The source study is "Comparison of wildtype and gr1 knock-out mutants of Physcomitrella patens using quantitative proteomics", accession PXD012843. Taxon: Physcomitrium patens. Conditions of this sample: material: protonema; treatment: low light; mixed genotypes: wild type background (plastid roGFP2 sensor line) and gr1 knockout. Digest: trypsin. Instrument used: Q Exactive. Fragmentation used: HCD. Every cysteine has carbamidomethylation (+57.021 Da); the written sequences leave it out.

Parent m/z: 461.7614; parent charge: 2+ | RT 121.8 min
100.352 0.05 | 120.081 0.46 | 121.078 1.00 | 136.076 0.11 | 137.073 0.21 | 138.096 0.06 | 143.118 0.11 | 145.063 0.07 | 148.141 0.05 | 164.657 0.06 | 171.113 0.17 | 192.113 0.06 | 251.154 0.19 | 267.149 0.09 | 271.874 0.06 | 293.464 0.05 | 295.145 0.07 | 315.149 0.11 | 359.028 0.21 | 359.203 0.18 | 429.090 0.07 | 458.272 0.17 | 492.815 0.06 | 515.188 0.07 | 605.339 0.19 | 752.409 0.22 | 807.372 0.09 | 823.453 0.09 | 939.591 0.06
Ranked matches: {"VAFFVPSR": "firm, 99%"}
Molecular formula: C45H67N11O10
Calculated mass: 921.5072 Da
Error: +1.1 ppm
Matched intensity: 36%
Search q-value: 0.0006
Protein match: Predicted protein (LOC112282672, A9U4V5)
Organism: Physcomitrium patens
Observed mass: 921.508 Da
Fragment annotation: 359.203 [y3], 458.272 [y4], 605.339 [y5], 752.409 [y6], 823.453 [y7], 171.113 [b2], 143.118 [a2], 120.081 [imm(F)]